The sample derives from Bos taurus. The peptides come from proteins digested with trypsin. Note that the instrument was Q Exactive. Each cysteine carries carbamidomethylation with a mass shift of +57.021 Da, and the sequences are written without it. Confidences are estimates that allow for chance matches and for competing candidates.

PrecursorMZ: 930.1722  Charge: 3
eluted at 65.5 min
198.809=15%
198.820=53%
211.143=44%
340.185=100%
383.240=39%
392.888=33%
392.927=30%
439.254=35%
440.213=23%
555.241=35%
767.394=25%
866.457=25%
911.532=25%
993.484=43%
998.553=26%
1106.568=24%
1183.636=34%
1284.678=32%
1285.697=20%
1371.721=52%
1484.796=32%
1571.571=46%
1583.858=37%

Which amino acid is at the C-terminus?
That is lysine (K).

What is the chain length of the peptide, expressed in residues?
27 residues.

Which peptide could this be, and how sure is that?
#1 PIEVPLNDDLVVLSTGQSSGLATVHVK, confident

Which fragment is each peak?
y3 +HVK at 383.240; y9 at 911.532; y10 +S at 998.553; y12 +GQ at 1183.636; y13 +T at 1284.678; y14 +S at 1371.721; y15 +L at 1484.796; y16 +V at 1583.858; b2 +PI at 211.143; b3 +E at 340.185; b4 +V at 439.254; b9 at 993.484; b10 +L at 1106.568; int(PLND) at 440.213; int(PLNDD) at 555.241

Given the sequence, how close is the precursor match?
m/z calculated: 930.1746. Resulting error: -2.5 ppm.